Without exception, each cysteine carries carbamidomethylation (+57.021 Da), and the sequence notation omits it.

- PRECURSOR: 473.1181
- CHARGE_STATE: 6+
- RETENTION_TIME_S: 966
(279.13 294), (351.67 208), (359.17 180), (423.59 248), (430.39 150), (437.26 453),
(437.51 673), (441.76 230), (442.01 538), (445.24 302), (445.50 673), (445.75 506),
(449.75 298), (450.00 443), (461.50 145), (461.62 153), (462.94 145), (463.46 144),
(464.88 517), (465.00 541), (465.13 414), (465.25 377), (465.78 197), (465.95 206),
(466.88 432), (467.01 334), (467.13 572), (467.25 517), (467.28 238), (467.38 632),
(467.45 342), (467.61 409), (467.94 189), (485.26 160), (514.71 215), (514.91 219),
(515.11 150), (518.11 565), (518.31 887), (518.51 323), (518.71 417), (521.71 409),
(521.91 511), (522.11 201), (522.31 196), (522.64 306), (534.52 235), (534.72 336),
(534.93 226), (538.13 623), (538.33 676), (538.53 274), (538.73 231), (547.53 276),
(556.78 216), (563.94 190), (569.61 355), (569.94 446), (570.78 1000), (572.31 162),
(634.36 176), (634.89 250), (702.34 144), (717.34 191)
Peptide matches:
* TKEQANKKLVKTVKKEKAFPSRKF (0.60)
Fragment matches: 522.64 y13^3; 634.89 b11^2; 423.59 b11^3; 634.36 y5

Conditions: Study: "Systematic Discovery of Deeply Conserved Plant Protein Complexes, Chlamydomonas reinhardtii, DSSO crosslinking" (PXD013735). Taxonomy: Chlamydomonas reinhardtii. Protease: chymotrypsin. Acquisition details: instrument Orbitrap Fusion Lumos, fragmentation CID.